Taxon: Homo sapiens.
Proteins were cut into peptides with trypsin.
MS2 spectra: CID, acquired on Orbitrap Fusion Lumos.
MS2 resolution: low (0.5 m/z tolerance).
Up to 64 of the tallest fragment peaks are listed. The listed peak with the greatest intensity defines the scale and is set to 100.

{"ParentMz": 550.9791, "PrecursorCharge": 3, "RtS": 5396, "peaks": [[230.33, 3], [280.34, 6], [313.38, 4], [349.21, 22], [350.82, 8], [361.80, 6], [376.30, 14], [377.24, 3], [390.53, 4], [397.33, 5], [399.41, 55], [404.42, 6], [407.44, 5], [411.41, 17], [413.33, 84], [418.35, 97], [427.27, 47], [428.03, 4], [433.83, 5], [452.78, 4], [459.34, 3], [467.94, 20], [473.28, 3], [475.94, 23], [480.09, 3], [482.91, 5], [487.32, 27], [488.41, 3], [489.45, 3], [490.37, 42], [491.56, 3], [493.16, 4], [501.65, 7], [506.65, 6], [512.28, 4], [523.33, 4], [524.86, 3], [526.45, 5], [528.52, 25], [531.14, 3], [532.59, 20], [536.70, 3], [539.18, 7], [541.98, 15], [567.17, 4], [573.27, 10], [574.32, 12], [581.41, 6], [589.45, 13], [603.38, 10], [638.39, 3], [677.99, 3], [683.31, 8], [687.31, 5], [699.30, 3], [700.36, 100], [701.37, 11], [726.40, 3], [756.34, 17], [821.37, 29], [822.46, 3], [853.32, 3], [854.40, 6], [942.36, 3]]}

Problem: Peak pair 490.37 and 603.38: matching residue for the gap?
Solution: The gap is 113.01, which matches leucine or isoleucine (L/I), residue mass 113.08.

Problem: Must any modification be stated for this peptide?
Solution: Yes, the peptide has a TMT 6/10/11-plex tag on the N-terminus, phosphorylation on S6 and a TMT 6/10/11-plex tag on K11.

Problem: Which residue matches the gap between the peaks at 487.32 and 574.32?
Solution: For a gap of 87.00, the match is serine (S), with residue mass 87.03.

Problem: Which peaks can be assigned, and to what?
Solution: 376.30 [y1 +K[+229.1629]], 490.37 [y2 +N], 603.38 [y3 +L], 700.36 [y4 +P], 399.41 [y5²⁺ +P], 482.91 [y6²⁺ +S[+79.9663]], 487.32 [b3 +[+229.1629]-GSL], 574.32 [b4 +S], 854.40 [b6 +LS[+79.9663]], 524.86 [b8²⁺ +PP], 638.39 [b10²⁺ +LN], 473.28 [y2-NH3], 433.83 [y6-H3PO4²⁺], 756.34 [b6-H3PO4], 427.27 [b7-H3PO4²⁺], 475.94 [b8-H3PO4²⁺], 532.59 [b9-H3PO4²⁺], 589.45 [b10-H3PO4²⁺], 459.34 [a3], 377.24 [y1 isotope], 488.41 [b3 isotope], 491.56 [y2 isotope], 701.37 [y4 isotope]

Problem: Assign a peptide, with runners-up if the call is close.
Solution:
* [+229.1629]-GSLSLS[+79.9663]PPLNK[+229.1629] (99%)

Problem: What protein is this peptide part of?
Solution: Intraflagellar transport protein 22 homolog (IFT22, Q9H7X7), residues 132 to 142.

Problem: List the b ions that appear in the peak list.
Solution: b3, b4, b6, b8 and b10.

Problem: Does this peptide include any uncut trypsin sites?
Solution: Zero missed sites.